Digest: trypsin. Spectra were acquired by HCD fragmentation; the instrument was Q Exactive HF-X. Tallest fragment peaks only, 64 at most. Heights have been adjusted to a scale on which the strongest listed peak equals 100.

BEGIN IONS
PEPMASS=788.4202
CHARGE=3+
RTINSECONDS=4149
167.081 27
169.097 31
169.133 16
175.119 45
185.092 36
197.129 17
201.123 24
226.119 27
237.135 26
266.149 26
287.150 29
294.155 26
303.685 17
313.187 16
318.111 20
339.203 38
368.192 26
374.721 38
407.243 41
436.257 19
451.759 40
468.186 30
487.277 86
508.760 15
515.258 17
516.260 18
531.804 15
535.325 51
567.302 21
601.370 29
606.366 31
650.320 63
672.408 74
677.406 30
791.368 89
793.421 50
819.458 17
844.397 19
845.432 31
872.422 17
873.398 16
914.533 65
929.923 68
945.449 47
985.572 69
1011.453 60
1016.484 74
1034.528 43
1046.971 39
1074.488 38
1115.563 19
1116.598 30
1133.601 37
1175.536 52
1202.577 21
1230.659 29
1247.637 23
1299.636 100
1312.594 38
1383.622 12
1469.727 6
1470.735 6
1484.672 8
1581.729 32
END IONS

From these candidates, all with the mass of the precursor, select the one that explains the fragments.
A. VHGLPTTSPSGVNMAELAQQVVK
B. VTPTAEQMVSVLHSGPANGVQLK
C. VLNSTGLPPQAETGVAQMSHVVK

A.

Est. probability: 99%
Peak annotations:
m/z 601.370: y5
m/z 672.408: y6
m/z 914.533: y8
m/z 985.572: y9
m/z 1116.598: y10
m/z 1230.659: y11
m/z 237.135: b2
m/z 294.155: b3
m/z 407.243: b4
m/z 793.421: b8
m/z 1034.528: b11
m/z 1133.601: b12
m/z 567.302: b12 2+
m/z 1247.637: b13
m/z 508.760: b11-H2O 2+
m/z 313.187: internal LAQ
Apparently also in the isolation window: QWTSMMEGLPSVATQEATMHK, charge 3, m/z 788.37; its peaks: y4 516.260, y7 844.397, y8 945.449, y9 1016.484, y12 1299.636